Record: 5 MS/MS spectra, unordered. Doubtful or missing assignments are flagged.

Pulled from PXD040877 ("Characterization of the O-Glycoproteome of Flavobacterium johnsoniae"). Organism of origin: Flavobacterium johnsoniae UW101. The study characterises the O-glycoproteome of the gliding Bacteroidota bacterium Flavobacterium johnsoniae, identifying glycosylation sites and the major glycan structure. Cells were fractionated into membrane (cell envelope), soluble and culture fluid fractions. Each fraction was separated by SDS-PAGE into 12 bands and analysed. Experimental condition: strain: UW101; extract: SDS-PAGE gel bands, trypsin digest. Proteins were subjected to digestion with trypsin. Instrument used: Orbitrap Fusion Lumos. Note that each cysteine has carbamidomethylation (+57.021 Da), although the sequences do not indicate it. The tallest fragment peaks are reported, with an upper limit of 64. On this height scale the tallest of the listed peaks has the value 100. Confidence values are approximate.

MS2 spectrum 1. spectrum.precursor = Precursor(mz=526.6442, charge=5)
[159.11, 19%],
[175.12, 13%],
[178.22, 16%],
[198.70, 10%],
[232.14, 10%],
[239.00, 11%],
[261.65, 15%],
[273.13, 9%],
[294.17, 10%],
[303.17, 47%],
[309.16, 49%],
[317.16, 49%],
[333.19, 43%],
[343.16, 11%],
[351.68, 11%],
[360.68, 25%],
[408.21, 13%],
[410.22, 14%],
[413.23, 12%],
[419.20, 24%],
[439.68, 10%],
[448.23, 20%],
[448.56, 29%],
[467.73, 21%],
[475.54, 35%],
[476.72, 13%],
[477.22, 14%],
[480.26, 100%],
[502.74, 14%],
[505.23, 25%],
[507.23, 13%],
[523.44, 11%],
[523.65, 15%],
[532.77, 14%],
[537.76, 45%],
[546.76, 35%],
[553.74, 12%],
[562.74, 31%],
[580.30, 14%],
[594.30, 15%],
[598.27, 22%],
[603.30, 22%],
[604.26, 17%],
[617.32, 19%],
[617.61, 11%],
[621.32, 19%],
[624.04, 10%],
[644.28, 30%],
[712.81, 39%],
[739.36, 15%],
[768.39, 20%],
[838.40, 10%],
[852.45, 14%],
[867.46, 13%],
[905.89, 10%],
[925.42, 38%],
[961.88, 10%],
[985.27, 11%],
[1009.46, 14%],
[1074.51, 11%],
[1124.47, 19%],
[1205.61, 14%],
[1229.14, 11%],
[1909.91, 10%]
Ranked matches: {"HRNPQSVDGTIHYDGN[+0.9840]GYHFTGR": "very strong"}
Backbone bonds with an ion: 19 of 22
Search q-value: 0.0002
Species: Flavobacterium johnsoniae
Fragment ions: y1 (175.12), y2 (232.14), b2 (294.17), y5 2+ (309.16), b5 2+ (317.16), y3 (333.19), b6-H2O 2+ (351.68), b6 2+ (360.68), b3 (408.21), b7 2+ (410.22), y7 2+ (419.20), b12 3+ (448.23), b12 3+ M+1 (448.56), b8 2+ (467.73), y12 3+ (475.54), y8 2+ (476.72), y8 2+ M+1 (477.22), y4 (480.26), y9 2+ (505.23), b10-H2O 2+ (537.76), b10 2+ (546.76), y10-H2O 2+ (553.74), y10 2+ (562.74), b11-H2O 2+ (594.30), b16 3+ (598.27), b11 2+ (603.30), y16 3+ (604.26), y5 (617.32), y11 2+ (644.28), y12 2+ (712.81), y16 2+ (905.89), b17 2+ (925.42), y9 (1009.46), b10-H2O (1074.51), y10 (1124.47), b11 (1205.61)

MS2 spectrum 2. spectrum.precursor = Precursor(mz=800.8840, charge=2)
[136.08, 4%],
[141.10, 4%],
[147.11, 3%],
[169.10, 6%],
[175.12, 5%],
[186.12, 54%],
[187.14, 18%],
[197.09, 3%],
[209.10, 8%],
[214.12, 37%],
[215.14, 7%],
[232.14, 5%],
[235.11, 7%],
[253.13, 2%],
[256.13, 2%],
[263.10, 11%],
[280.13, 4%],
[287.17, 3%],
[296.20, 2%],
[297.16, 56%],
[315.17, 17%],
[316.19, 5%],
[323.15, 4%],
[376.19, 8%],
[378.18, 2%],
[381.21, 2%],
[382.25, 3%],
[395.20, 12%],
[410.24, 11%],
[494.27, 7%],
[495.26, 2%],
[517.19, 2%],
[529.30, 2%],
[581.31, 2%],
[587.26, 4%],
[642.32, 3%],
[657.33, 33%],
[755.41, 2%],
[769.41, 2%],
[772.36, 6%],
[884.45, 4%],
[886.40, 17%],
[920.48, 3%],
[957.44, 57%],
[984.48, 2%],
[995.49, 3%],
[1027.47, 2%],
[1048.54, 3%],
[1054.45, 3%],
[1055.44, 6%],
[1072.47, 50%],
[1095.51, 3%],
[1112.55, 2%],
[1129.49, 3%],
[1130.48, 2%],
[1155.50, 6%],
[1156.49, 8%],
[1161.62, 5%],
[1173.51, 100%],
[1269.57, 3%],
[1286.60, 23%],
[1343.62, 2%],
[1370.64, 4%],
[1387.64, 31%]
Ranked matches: {"NVTITN[+0.9840]ANDYVYGR": "very strong"}
Backbone bonds with an ion: 12 of 13
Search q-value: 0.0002
Species: Flavobacterium johnsoniae
Fragment ions: imm(Y) (136.08), y1 (175.12), a2 (186.12), int. TI-CO (187.14), b2-NH3 (197.09), b2 (214.12), int. TI (215.14), y2 (232.14), a3 (287.17), b3-H2O (297.16), b3 (315.17), int. TIT (316.19), y3-NH3 (378.18), y3 (395.20), b4-H2O (410.24), y4 (494.27), b5 (529.30), y10 2+ (587.26), y5 (657.33), y6 (772.36), y7 (886.40), y8 (957.44), y9-H2O (1054.45), y9-NH3 (1055.44), y9 (1072.47), y10-H2O (1155.50), y10-NH3 (1156.49), y10 (1173.51), y11-NH3 (1269.57), y11 (1286.60), y12 (1387.64)

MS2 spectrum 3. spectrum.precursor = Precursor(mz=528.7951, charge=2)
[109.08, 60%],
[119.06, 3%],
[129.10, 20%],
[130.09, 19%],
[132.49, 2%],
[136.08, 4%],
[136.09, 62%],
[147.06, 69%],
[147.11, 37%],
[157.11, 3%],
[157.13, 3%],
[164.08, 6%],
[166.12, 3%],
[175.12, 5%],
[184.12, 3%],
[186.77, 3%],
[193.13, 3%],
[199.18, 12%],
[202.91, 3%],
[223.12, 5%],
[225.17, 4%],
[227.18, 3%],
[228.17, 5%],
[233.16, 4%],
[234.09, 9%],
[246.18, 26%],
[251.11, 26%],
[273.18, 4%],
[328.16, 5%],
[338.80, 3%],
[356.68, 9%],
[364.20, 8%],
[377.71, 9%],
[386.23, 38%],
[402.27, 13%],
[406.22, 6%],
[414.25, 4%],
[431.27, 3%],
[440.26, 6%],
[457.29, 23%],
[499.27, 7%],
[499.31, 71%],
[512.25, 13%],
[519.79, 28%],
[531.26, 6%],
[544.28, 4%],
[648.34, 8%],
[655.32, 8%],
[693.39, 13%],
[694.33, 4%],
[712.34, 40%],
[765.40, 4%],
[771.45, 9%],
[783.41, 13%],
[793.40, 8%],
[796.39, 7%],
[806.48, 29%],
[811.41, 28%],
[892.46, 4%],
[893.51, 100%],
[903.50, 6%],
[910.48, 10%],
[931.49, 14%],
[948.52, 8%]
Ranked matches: {"[+26.0157]-HSIYQGVVK": "weak"}
Fragment ions: y1-H2O (129.10), y1-NH3 (130.09), a1 (136.09), y1 (147.11), b1 (164.08), a2 (223.12), y2-H2O (228.17), y2 (246.18), b2 (251.11), b5 2+ (328.16), b6 2+ (356.68), b3 (364.20), y4 (402.27), precursor-H2O 2+ (519.79), b5 (655.32), y6 (693.39), b6-H2O (694.33), b6 (712.34), a7 (783.41), b7-H2O (793.40), y7 (806.48), b7 (811.41), b8-H2O (892.46), y8 (893.51), b8 (910.48)

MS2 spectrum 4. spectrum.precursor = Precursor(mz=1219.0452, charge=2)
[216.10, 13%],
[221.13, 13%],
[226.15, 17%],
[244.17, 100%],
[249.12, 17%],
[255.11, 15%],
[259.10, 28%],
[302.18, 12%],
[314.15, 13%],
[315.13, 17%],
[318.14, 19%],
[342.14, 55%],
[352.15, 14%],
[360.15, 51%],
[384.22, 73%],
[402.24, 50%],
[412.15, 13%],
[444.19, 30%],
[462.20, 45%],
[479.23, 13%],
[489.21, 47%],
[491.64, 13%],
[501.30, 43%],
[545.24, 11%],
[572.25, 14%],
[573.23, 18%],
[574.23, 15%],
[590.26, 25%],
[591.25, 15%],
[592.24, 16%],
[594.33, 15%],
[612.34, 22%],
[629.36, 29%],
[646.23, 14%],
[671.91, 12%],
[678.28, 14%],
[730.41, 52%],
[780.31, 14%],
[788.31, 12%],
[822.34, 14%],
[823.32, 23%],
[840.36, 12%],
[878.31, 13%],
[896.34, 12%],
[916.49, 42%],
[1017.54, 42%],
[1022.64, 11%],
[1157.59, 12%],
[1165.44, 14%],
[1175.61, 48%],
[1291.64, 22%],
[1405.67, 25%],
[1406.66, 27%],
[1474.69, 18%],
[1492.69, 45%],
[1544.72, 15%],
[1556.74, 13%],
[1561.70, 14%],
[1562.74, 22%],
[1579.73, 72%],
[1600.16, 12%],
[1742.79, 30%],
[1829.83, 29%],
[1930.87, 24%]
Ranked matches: {"SGNTFTSYSSDN[+0.9840]GTTWTQVGTPK": "very strong"}
Backbone bonds with an ion: 16 of 22
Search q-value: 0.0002
Species: Flavobacterium johnsoniae
Fragment ions: int. NT (216.10), int. TF-CO (221.13), y2-H2O (226.15), y2 (244.17), int. TF (249.12), b3 (259.10), b4-H2O (342.14), int. TSY (352.15), b4 (360.15), y4-H2O (384.22), y4 (402.24), b5-H2O (489.21), y5 (501.30), b6-H2O (590.26), b6-NH3 (591.25), y6-NH3 (612.34), y6 (629.36), b7-NH3 (678.28), y7 (730.41), b8-H2O (840.36), y8 (916.49), y9 (1017.54), y11-H2O (1157.59), y11 (1175.61), y13 (1405.67), y13 M+1 (1406.66), y14-H2O (1474.69), y14 (1492.69), y15 (1579.73), y16 (1742.79), y17 (1829.83), y18 (1930.87)

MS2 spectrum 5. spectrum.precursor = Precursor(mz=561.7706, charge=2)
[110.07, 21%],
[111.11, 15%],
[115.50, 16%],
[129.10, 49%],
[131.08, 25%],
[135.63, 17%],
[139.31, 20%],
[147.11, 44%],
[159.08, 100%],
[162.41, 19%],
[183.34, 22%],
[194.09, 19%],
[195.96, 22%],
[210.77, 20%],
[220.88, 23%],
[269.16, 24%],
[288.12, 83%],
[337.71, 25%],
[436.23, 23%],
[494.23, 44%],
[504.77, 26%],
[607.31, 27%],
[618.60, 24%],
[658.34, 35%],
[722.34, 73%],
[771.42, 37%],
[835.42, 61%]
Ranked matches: {"TGEIDIM[+15.9949]EAK": "very strong"}
Backbone bonds with an ion: 6 of 9
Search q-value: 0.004
Species: Flavobacterium johnsoniae
Termini: one end was not made by the enzyme
Fragment ions: y1-H2O (129.10), a2 (131.08), y1 (147.11), b2 (159.08), b3 (288.12), y4 (494.23), y5 (607.31), y6-CH4SO (658.34), y6 (722.34), y7-CH4SO (771.42), y7 (835.42)